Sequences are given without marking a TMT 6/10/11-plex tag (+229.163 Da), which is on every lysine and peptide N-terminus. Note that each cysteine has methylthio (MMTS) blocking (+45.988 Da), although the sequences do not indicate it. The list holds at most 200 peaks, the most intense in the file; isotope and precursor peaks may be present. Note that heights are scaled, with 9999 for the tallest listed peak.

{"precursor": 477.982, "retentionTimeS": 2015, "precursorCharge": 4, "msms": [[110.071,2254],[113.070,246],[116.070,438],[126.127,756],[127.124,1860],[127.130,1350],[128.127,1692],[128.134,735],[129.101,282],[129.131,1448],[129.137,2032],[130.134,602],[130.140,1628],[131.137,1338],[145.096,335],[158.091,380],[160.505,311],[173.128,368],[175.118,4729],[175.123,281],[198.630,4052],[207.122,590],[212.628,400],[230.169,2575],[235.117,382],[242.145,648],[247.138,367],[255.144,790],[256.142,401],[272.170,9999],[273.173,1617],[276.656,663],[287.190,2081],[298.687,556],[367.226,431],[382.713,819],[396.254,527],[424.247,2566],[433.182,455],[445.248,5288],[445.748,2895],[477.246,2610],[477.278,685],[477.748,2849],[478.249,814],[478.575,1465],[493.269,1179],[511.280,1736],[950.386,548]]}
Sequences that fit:
#1 GHSLGTASSNPHM[Oxidation]DPR [strong, 90%]
Modifications: oxidation on M13
Formula: C75[13C]4H126N25[15N]O27S
Monoisotopic mass: 1907.9111 Da
Intensity explained: 65%
Protein match: Deubiquitinating protein VCPIP1 (Vcpip1, Q8CF97)
Residues: 1028-1043
Taxon: Rattus norvegicus
Observed mass: 1907.899 Da
Annotation:
- 272.170: y2+
- 175.118: y1+
- 230.169: tag ion
- 424.247: b2+
- 110.071: H immonium
- 287.190: b1+
- 129.137: tag reporter
- 127.124: tag reporter
- 511.280: b3+
- 128.127: tag reporter
- 130.140: tag reporter
- 273.173: y2+ isotope
- 129.131: tag reporter
- 127.130: tag reporter
- 131.137: tag reporter
- 493.269: b3-H2O+
- 382.713: b6-H2O++
- 255.144: y2-NH3+
- 126.127: tag reporter
- 128.134: tag reporter
- 130.134: tag reporter
- 207.122: PH-CO internal
- 396.254: a2+
- 433.182: y7-NH3++
- 256.142: b3++
- 212.628: b2++
- 235.117: PH internal
- 158.091: y1-NH3+
- 247.138: b3-H2O++

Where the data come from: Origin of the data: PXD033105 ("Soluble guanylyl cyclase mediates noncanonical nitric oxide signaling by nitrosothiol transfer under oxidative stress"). Species in the dataset: Mus musculus and Rattus norvegicus. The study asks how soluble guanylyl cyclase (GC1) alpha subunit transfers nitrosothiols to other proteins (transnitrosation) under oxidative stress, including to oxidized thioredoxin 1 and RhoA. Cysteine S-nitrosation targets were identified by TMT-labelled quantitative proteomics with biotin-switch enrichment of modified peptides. Proteins digested with trypsin, TMT 10-plex labelled, pooled, high-pH RP fractionated; biotinylated (formerly S-nitrosated) peptides enriched by avidin affinity; nano-LC C18 on Orbitrap, data-dependent CID MS/MS. Proteins were subjected to digestion with trypsin. Run on Q Exactive HF.